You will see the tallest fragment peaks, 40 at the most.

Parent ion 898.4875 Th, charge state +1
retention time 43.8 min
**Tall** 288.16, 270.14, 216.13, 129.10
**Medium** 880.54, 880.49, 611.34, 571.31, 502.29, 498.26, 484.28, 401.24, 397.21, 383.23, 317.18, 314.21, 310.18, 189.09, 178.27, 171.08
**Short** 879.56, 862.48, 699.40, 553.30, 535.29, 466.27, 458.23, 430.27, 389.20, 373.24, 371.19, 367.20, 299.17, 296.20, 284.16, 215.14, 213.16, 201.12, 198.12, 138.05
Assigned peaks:
b(2)	189.09
b(3)	288.16
internal TVL-H2O	296.20
internal TSK-H2O	299.17
y(2)	310.18
internal TVL	314.21
internal TSK	317.18
a(4)	373.24
b(4)-H2O	383.23
y(3)	397.21
b(4)	401.24
internal LTSK	430.27
b(5)-H2O	484.28
y(4)	498.26
b(5)	502.29
b(6)-H2O	571.31
y(5)	611.34
b(7)-H2O	699.40
Plausible peptides:
1. STVLTSKY	almost certain
Monoisotopic mass: 897.4807 Da | Precursor mass error: -0.6 ppm | Cleavages seen: 5 of 7 | Order not fixed by the main ion series: S1-T2, K7-Y8

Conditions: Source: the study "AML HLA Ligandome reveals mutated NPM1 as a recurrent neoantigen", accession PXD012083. The sample comes from Homo sapiens. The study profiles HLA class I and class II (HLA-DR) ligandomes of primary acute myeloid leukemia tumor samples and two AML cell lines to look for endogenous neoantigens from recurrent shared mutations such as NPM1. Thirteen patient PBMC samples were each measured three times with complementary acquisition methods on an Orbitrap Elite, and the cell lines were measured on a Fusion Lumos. Sample details: clinical group: acute myeloid leukemia; extract: HLA-bound peptides (immunoprecipitation). Peptides analyzed as is, no protease digest. Precursors were fragmented using HCD.